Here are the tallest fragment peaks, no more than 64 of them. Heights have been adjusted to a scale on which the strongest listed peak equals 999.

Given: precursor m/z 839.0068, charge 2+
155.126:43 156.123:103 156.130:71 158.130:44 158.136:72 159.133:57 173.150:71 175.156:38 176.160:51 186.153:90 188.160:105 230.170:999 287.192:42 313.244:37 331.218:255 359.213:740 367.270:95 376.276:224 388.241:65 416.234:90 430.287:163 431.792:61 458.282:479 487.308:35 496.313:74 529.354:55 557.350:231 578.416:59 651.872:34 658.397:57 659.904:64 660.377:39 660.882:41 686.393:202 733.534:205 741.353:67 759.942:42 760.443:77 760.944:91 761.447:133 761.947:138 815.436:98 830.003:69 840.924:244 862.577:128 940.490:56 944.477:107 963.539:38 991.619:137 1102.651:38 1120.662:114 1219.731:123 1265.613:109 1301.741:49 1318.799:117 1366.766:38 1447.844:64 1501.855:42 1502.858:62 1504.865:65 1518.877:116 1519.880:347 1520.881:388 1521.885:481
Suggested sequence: (+229.16)-EVVEEEK(+229.16)K(+229.16)
Estimated confidence: firm
Mods: a TMT 6/10/11-plex tag on the N-terminus, a TMT 6/10/11-plex tag on K7 and a TMT 6/10/11-plex tag on K8 | Monoisotopic mass: 1675.9965 Da | Cleavages seen: 7 of 7 | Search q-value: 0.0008 | Organism: Mus musculus | Order not fixed by the main ion series: none
Ions assigned: intact tag at 230.170, a1 at 331.218, b1 at 359.213, y1 at 376.276, a2 at 430.287, b2 at 458.282, y4-H2O^2 at 487.308, y4^2 at 496.313, a3 at 529.354, b3 at 557.350, a4 at 658.397, y7^2 at 659.904, b4 at 686.393, y2 at 733.534, b5 at 815.436, precursor-H2O^2 at 830.003, y3 at 862.577, b6 at 944.477, y4 at 991.619, y5-H2O at 1102.651, y5 at 1120.662, y6 at 1219.731, b7 at 1301.741, y7 at 1318.799

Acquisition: The sample was prepared from Mus musculus. Sample details: strain: C57BL/6 background; material: tibialis anterior muscle; health: mixed: healthy and Duchenne muscular dystrophy models; time: 16 weeks of age; multiplexed genotypes: wild type, mdx, mdx52 (3 mice each); fraction: IEF fraction 50. enzyme=trypsin. Measured on Q Exactive (HCD).